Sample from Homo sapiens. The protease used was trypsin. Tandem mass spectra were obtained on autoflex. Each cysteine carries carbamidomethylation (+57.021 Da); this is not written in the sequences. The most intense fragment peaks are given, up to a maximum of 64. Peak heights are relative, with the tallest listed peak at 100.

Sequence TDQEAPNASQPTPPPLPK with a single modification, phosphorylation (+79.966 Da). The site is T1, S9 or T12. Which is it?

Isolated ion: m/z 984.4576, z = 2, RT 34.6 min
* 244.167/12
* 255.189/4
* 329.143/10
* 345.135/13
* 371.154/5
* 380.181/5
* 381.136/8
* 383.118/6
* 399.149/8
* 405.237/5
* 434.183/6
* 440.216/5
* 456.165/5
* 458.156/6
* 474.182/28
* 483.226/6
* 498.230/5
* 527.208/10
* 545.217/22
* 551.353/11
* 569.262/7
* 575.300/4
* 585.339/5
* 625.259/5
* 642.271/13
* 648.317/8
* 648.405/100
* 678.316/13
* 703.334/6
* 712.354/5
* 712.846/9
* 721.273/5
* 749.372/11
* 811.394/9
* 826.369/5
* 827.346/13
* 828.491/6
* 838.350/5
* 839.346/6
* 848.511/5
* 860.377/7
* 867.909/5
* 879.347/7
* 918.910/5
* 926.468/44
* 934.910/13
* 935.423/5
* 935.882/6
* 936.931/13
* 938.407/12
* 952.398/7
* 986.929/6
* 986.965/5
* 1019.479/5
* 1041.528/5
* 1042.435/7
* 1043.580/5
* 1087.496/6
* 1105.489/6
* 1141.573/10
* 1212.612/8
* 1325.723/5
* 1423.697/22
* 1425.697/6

TDQEAPNASQPT[Phospho]PPPLPK, with T12 as the site. T12 accounts for y8 at 926.468 and b10 at 1042.435, which S9 cannot do. Placement on T12 fits b4 at 474.182, y8 at 926.468 and y13 at 1423.697; placement on T1 does not.

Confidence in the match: near certain, 99%
Explained peaks: 244.167 y2, 329.143 internal QEA, 345.135 b3, 456.165 b4-H2O, 474.182 b4, 498.230 internal PNASQ, 527.208 b5-H2O, 545.217 b5, 551.353 y5, 625.259 b6-NH3, 642.271 b6, 648.405 y6, 703.334 y13-H2O²⁺, 712.354 y13²⁺, 827.346 b8, 828.491 y8-H3PO4, 867.909 y16-NH3²⁺, 926.468 y8, 1042.435 b10, 1043.580 y10-H3PO4, 1141.573 y10, 1212.612 y11, 1325.723 y13-H3PO4, 1423.697 y13